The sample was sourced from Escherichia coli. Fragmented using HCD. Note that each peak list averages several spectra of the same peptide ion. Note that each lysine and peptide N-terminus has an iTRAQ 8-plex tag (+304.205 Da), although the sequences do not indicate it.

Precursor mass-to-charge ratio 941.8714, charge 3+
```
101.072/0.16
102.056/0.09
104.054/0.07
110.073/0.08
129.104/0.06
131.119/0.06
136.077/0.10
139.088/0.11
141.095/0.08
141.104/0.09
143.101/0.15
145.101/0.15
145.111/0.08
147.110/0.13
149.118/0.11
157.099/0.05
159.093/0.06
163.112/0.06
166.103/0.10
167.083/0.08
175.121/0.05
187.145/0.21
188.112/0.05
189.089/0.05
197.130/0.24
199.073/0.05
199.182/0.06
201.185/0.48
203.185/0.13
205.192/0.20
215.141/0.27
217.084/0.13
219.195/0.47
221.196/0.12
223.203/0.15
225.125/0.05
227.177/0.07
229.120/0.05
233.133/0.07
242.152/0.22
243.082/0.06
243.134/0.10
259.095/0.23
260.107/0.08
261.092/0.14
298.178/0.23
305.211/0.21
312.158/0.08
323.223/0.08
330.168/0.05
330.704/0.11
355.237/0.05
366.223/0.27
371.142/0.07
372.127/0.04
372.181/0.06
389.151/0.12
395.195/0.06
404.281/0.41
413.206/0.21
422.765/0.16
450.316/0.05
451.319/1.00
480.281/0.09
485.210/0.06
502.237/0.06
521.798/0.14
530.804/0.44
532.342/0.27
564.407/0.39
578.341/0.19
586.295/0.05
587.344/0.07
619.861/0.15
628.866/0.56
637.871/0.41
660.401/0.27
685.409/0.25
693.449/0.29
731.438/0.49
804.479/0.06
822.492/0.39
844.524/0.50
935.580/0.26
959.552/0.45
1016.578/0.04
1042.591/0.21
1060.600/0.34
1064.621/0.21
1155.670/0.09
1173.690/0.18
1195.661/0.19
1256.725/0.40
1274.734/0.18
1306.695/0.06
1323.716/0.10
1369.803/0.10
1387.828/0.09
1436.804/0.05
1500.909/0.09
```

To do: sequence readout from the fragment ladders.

Precursor record: m/z 941.8714 | charge 3+ | neutral mass 2822.592 Da.

From the C-terminus, the y series, with water plus one proton (19.018) as its origin:
y1 451.319: +432.301 = K(+304.21)
y2 564.407: +113.088 = L/I
y3 693.449: +129.042 = E
y4 822.492: +129.043 = E
y5 935.580: +113.088 = L/I
y6 1064.621: +129.041 = E
y7 1195.661: +131.040 = M
y8 1323.716: +128.055 = Q
y9 1436.804: +113.088 = L/I
From the last y ion to the intact peptide (MH+): 1386.80 = an unresolved gap

We read the b series from the N-terminus, starting from a proton (1.007):
b1 404.281: +403.274 = V with the terminal +304.21
b2 532.342: +128.061 = Q
b3 660.401: +128.059 = Q
b4 731.438: +71.037 = A
b5 844.524: +113.086 = L/I
b6 959.552: +115.028 = D
b7 1060.600: +101.048 = T
b8 1173.690: +113.090 = L/I
b9 1274.734: +101.044 = T
b10 1387.828: +113.094 = L/I
b11 1500.909: +113.081 = L/I

VQQAIDTITLLQMEIEELK, calculated mass 2822.592 Da, is the peptide that was matched. These steps cannot tell L from I.

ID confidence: very high, 99%
Matched peaks: y1 (451.32), b5 (844.52), b4 (731.44), b6 (959.55), b1 (404.28), b9-H2O (1256.73), y4 (822.49), y2 (564.41), b7 (1060.60), y3 (693.45), b3 (660.40), b2 (532.34), internal-TI (215.14), y5 (935.58), internal-TI-H2O (197.13), internal-EE (259.10), internal-LQ (242.15), internal-TI-CO (187.15), b7-H2O (1042.59), intact tag (305.21), y6 (1064.62), y7 (1195.66), b8 (1173.69), b9 (1274.73), Q immonium (101.07), internal-ME (261.09), internal-DT (217.08), internal-QME (389.15), b10-H2O (1369.80), y8 (1323.72), internal-EI (243.13), E immonium (102.06), b11 (1500.91), b10 (1387.83), b8-H2O (1155.67), internal-QM (260.11), internal-IDT-H2O (312.16), internal-QME-H2O (371.14), M immonium (104.05), internal-LL (227.18), y8-NH3 (1306.70), internal-EIE (372.18), internal-ME-H2O (243.08), internal-LL-CO (199.18), y4-H2O (804.48), internal-LQME (502.24), internal-ID (229.12), internal-DT-H2O (199.07), internal-DT-CO (189.09), internal-IDT (330.17), y9 (1436.80), internal-EI-H2O (225.13), internal-LLQ (355.24)